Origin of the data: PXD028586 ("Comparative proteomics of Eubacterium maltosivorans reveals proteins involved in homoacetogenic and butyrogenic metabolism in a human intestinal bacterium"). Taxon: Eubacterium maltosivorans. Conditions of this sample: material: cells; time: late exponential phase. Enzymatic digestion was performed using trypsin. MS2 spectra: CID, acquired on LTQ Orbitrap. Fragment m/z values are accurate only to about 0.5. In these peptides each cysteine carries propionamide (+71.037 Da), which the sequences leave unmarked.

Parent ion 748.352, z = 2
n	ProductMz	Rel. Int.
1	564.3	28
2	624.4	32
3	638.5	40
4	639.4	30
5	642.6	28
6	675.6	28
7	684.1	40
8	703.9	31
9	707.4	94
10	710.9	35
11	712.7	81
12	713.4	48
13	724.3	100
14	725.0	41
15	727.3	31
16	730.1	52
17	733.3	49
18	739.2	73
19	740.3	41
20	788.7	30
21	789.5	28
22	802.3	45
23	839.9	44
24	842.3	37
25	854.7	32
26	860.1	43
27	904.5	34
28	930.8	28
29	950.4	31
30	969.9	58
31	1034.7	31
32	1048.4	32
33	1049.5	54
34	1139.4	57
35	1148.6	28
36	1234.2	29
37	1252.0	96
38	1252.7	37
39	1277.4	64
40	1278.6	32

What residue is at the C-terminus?
That is lysine (K).

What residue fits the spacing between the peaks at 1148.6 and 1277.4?
Subtraction gives 128.8, which matches the residue mass of glutamate (E) (129.0).

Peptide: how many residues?
13 residues.

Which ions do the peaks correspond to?
739.2  prec-18(2+)
1277.4  y11
1139.4  b10
904.5  y8
1234.2  b11-18
564.3  a5
1148.6  y10

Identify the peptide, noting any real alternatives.
1) AM(+15.99)EEDGTFELLPK	0.99